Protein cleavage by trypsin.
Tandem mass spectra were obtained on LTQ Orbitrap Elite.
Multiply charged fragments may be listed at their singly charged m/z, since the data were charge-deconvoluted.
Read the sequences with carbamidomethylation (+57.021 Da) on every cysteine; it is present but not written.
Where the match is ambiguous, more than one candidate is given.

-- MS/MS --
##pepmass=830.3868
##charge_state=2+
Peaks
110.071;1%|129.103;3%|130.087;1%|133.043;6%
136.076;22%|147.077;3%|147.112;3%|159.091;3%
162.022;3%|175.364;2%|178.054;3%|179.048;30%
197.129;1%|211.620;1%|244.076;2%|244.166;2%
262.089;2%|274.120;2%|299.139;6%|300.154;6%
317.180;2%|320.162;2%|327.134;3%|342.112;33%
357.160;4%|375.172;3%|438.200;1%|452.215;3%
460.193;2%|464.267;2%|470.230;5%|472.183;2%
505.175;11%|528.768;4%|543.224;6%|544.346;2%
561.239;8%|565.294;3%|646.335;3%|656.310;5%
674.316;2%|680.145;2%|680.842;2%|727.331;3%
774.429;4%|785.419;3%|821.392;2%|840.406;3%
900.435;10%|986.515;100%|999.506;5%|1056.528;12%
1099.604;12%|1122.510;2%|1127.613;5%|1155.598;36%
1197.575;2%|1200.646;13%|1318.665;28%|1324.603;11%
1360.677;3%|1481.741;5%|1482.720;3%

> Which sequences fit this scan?
ISRVEAEDVGVYYC
Match confidence: very strong, 99%

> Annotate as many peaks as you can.
179.048 y1 | 342.112 y2 | 505.175 y3 | 785.419 b7 | 900.435 b8 | 999.506 b9 | 1056.528 b10 | 528.768 b10(2+) | 1155.598 b11 | 1318.665 b12 | 1481.741 b13 | 821.392 parent-H2O(2+) | 299.139 int(YY-CO) | 300.154 int(VEA) | 320.162 int(GVY) | 327.134 int(YY) | 133.043 imm. C(cam) | 136.076 imm. Y

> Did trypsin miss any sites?
1 in total, after R3.